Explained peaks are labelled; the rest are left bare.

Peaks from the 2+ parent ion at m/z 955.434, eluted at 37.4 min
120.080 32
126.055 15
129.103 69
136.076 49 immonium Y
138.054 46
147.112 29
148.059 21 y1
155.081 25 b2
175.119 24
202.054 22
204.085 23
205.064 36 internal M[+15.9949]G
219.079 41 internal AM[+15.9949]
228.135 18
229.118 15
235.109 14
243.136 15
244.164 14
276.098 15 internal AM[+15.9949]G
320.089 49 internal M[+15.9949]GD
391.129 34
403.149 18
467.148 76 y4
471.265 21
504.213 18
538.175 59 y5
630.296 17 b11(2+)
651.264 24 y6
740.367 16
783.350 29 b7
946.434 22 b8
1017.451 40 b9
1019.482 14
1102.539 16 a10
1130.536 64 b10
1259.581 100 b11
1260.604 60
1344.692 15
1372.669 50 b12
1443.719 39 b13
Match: GPIERDDYALELAM[+15.9949]GDE (0.99)
Mods: oxidation on M14
Intensity explained: 59%
Bonds covered: 9 of 16
Protein match: Ferredoxin C 2, chloroplastic (FDC2, Q9C7Y4)
Position in protein: 165-181
Taxon: Arabidopsis thaliana
Measured neutral mass: 1908.853 Da
Order taken from the database: G1-P2, I3-D7, M14-D16

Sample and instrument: The sample material stems from Arabidopsis thaliana. Experimental condition: strain: Col-0; material: seedling nuclei; time: 15-day-old seedlings; medium: MS medium with 1% sucrose; extract: nuclear protein extract. Protease: trypsin. For these measurements the instrument was Q Exactive Plus.